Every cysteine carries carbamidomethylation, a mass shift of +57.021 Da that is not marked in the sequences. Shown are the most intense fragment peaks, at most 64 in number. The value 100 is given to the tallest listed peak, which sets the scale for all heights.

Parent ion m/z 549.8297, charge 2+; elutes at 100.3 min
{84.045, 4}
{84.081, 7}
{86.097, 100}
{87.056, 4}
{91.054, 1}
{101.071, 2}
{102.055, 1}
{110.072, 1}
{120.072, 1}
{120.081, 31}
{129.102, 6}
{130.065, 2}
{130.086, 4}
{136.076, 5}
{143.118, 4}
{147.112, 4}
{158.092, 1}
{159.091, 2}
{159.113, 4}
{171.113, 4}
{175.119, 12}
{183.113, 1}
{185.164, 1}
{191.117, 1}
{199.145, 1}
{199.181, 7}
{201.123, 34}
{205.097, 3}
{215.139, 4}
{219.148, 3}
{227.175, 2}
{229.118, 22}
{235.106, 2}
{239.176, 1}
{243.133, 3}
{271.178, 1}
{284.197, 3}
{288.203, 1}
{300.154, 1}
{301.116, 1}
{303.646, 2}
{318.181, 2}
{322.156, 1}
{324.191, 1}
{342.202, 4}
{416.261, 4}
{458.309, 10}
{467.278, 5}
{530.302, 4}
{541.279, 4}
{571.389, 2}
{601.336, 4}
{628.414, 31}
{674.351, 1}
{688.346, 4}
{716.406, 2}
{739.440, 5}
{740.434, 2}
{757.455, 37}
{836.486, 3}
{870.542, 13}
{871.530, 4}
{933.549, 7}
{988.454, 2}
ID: DLIEGIGLLR (99%)
Elemental formula: C49H87N13O15
Calculated mass: 1097.6445 Da
Backbone bonds with an ion: 7 of 9
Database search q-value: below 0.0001
Protein match: UvrABC system protein C (uvrC, Q8CWX4)
Residues: 223-232
Organism: Streptococcus mutans
Stretches of unproven order: D1-L2, G7-L8
Fragment annotation:
175.119  y1
288.203  y2
458.309  y4
571.389  y5
628.414  y6
757.455  y7
870.542  y8
229.118  b2
342.202  b3
158.092  y1-NH3
271.178  y2-NH3
739.440  y7-H2O
740.434  y7-NH3
324.191  b3-H2O
201.123  a2
143.118  int GI-CO
171.113  int GI
199.181  int LI-CO
215.139  int IE-CO
227.175  int LI
243.133  int IE
284.197  int IGL
300.154  int IEG
84.045  E-H2O immonium
86.097  L/I immonium
102.055  E immonium

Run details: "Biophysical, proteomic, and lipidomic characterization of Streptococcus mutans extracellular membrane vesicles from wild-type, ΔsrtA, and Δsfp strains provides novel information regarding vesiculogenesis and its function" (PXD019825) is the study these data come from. The sample was sourced from Streptococcus mutans serotype C. Recorded for this sample: material: cytoplasmic membrane; medium: Terleckyj defined medium; genotype: srtA deletion. The proteins were cleaved with trypsin. The mass spectrometer was Q Exactive HF.